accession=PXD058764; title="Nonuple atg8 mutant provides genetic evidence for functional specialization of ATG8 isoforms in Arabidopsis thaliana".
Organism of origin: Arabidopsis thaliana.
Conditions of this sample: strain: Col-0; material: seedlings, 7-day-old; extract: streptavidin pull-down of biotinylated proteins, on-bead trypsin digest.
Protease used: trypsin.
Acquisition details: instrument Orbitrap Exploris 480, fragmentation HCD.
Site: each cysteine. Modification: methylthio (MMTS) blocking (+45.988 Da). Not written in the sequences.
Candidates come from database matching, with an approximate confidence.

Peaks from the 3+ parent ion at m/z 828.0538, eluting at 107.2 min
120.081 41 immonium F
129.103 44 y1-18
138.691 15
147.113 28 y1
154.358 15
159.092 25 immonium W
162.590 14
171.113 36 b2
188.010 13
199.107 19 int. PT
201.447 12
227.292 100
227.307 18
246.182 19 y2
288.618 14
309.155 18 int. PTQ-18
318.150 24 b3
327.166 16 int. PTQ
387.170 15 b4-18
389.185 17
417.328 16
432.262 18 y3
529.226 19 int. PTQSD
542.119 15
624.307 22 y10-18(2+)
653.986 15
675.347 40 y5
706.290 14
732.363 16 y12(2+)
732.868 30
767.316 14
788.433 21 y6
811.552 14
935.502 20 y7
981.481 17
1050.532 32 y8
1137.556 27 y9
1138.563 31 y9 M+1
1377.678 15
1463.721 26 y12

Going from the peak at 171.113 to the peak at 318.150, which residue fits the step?
The gap equals 147.037 and corresponds to methionine (M) with oxidation, which has a residue mass of 147.035.

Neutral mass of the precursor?
2481.140 Da = 3 × (m/z − 1.00728).

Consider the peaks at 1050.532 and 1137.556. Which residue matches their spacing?
The distance between the peaks is 87.024, which fits the residue mass of serine (S), 87.032.

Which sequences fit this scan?
GLM(ox)SIEDDAAPTQSDFIENWVK
Conf.: firm

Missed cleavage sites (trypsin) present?
Zero missed sites.